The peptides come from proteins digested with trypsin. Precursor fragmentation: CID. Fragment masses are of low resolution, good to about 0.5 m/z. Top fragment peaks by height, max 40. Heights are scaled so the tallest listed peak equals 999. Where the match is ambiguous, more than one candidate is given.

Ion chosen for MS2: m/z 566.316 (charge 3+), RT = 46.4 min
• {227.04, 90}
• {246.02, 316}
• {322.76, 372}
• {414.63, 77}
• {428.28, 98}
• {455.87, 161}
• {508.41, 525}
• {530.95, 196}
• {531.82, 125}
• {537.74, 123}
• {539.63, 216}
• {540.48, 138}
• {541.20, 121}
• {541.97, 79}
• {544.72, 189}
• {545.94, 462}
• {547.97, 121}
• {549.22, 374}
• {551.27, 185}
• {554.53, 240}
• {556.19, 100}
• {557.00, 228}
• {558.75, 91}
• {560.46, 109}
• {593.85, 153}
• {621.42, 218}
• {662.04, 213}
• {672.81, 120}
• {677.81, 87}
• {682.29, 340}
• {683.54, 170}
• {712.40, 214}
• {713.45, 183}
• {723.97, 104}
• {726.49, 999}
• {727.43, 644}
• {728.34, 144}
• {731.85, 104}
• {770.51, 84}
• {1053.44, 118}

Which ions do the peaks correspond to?
y2 (246.02), y4 (530.95), y5²⁺ (322.76), y10²⁺ (621.42), y10³⁺ (414.63), y11²⁺ (677.81), b6 (682.29), b9 (1053.44), b11²⁺ (662.04), b12²⁺ (726.49), y8²⁺ or b13³⁺ (508.41), p-H2O³⁺ (560.46)

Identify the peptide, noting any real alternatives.
1. SRVLPELEEIREAR 0.99

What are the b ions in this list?
b6, b9, b11 and b12.

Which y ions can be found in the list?
y2, y4, y5, y10 and y11.

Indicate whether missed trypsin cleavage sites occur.
2 skipped, after R2 and R11.